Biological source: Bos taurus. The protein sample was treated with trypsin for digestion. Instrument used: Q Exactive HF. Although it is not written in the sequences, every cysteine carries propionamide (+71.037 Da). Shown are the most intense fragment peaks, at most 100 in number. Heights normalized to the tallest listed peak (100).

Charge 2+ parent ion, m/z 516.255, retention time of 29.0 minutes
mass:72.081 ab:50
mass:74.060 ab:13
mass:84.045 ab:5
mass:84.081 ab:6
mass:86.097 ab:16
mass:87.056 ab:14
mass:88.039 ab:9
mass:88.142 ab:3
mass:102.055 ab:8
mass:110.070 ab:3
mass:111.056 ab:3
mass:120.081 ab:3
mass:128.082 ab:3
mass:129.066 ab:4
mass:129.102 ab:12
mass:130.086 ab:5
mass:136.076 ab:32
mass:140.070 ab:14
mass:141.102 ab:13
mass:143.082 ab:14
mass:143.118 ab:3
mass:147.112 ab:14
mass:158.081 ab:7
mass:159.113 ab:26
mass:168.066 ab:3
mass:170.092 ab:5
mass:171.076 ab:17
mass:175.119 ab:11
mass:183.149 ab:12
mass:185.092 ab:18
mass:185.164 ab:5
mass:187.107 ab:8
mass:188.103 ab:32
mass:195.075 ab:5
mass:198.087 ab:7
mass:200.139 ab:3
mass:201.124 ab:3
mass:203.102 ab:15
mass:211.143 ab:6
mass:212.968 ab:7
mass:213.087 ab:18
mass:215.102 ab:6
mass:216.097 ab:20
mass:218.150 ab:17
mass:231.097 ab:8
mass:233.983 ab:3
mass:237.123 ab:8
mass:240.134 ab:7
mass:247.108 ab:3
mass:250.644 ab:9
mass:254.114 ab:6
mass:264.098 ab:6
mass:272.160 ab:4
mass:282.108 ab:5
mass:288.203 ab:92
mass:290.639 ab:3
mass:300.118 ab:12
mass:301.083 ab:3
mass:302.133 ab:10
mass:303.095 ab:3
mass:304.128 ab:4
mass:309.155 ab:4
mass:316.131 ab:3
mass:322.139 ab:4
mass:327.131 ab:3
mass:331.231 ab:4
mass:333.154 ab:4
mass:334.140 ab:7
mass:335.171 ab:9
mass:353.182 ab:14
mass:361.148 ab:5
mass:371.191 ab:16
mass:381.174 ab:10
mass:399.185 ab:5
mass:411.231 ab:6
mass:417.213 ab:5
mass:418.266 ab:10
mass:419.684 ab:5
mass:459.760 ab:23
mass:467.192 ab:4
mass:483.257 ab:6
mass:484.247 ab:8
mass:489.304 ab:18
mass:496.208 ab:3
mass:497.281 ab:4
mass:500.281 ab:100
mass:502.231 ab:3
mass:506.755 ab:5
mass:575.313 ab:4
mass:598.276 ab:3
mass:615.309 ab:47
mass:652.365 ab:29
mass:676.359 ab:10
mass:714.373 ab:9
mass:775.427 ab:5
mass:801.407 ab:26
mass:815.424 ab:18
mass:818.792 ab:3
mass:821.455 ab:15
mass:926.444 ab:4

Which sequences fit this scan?
ETSVDPDLR
ID confidence: 99%
Alternatives: none

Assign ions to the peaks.
y1 at 175.119, y2 at 288.203, y4 at 500.281, y4(2+) at 250.644, y5 at 615.309, y6 at 714.373, y7 at 801.407, b2 at 231.097, y4-NH3 at 483.257, y5-NH3 at 598.276, b2-H2O at 213.087, b3-H2O at 300.118, b4-H2O at 399.185, a1 at 102.055, a2 at 203.102, SVD internal at 302.133, V immonium at 72.081, T immonium at 74.060, E-H2O immonium at 84.045, L/I immonium at 86.097, D immonium at 88.039
Another precursor seems to contribute: NTYYASIAK [z=2] - y1 at 147.112, b2 at 216.097, y2 at 218.150, y3 at 331.231, y4 at 418.266, y5 at 489.304, y6 at 652.365, y7 at 815.424